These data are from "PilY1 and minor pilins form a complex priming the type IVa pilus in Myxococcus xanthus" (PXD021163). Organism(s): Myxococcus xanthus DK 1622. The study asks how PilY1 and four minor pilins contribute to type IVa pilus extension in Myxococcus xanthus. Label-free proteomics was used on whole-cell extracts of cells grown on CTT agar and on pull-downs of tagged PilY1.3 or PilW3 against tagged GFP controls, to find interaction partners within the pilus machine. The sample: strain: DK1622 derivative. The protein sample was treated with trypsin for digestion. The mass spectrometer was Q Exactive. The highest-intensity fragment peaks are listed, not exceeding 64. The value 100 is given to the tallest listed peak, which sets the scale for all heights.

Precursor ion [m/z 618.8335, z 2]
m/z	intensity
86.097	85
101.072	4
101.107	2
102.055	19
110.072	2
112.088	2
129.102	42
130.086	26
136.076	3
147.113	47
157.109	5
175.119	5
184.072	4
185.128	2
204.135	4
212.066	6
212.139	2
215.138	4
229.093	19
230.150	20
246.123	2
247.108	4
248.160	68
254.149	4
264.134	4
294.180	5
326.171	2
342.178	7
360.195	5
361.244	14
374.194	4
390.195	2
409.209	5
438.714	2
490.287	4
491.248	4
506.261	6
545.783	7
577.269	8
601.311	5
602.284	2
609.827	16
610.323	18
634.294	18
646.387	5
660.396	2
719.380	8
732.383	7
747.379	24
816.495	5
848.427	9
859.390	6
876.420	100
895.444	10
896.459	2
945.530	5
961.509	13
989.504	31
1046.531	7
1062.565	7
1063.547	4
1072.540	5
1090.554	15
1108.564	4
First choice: RQYEGIEITK (0.99)
Mods: none | Matched intensity: 80% | Bond coverage: 6 of 9 | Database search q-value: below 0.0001 | Protein match: Protein ImpD (MXAN_4809, Q1D303) | Precursor neutral mass: 1235.652 Da
Fragment matches:
86.10  immonium L/I
101.07  immonium Q
101.11  immonium K
102.06  immonium E
112.09  immonium R-NH3
129.10  y1-H2O
130.09  y1-NH3
136.08  immonium Y
147.11  y1
215.14  int(IT)
230.15  y2-H2O
248.16  y2
361.24  y3
374.19  b6++
438.71  b7++
490.29  y4
545.78  b9++
577.27  b4
609.83  prec-H2O++
610.32  prec-NH3++
634.29  b5
660.40  y6
719.38  a6
747.38  b6
848.43  a7
859.39  b7-NH3
876.42  b7
961.51  a8
989.50  b8
1062.57  a9
1072.54  b9-H2O
1090.55  b9